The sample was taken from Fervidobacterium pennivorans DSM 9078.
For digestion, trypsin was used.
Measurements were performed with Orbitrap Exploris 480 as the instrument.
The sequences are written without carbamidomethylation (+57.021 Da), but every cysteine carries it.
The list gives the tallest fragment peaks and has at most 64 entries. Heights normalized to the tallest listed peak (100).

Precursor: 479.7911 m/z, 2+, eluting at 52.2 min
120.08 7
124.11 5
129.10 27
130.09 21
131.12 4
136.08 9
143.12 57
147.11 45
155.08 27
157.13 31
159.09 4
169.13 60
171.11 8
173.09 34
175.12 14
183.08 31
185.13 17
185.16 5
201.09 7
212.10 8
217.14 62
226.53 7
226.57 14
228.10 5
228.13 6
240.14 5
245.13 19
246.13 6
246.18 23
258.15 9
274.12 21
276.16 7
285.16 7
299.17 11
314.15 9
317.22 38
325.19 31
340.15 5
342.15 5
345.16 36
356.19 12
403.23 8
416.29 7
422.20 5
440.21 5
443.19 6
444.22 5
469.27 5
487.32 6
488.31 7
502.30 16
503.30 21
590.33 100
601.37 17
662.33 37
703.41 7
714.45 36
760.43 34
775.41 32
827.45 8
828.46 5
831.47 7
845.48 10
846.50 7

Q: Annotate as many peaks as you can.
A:
mz,ion
147.11,y1
246.18,y2
317.22,y3
416.29,y4
487.32,y5
601.37,y6
714.45,y7
245.13,b2
129.10,y1-H2O
130.09,y1-NH3
828.46,y8-NH3
217.14,a2
285.16,internal NAV
299.17,internal INA
356.19,internal NAVA

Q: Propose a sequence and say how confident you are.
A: LMINAVAVK [99%]
Likely interfering peptide: AIICVIDR, charge 2, m/z 480.27; its peaks: y1 175.12, b2 185.13, y3 403.23, y4 502.30, y5 662.33, y6 775.41